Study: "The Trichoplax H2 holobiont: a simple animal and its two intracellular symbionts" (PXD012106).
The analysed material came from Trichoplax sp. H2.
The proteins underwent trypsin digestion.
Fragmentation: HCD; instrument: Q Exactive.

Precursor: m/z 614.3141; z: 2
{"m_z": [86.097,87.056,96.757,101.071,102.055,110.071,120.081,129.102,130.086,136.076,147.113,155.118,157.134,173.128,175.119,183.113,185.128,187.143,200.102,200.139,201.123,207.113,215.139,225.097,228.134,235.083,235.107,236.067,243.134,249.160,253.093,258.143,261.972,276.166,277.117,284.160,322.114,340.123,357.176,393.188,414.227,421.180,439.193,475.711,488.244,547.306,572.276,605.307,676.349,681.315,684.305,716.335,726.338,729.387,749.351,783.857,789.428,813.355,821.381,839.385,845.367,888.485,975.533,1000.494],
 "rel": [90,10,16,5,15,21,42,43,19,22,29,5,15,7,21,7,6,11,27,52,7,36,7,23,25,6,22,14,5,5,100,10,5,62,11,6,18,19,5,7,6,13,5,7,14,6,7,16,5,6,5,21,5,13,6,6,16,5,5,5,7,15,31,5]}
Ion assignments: 147.113: y1 +K | 547.306: y5 | 676.349: y6 +E | 789.428: y7 +I | 975.533: y9 +SV | 253.093: b2 +DH | 340.123: b3 +S | 439.193: b4 +V | 681.315: b6 +IE | 839.385: b8 +SA | 129.102: y1-H2O | 130.086: y1-NH3 | 258.143: y2-H2O | 235.083: b2-H2O | 322.114: b3-H2O | 421.180: b4-H2O | 821.381: b8-H2O | 225.097: a2 | 605.307: parent-H2O^2 | 157.134: int(AL-CO) | 185.128: int(AL) | 215.139: int(IE-CO) | 243.134: int(IE) | 86.097: immonium L/I | 102.055: immonium E | 110.071: immonium H
Rank 1: DHSVIESALEK
Confidence: high
Chemical formula: C52H86N14O20
Theoretical neutral mass: 1226.6143 Da
Precursor error: -0.5 ppm
Intensity explained: 49%
Bonds covered: 7 of 10
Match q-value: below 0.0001
Stretches of unproven order: D1-H2, S7-A8, L9-E10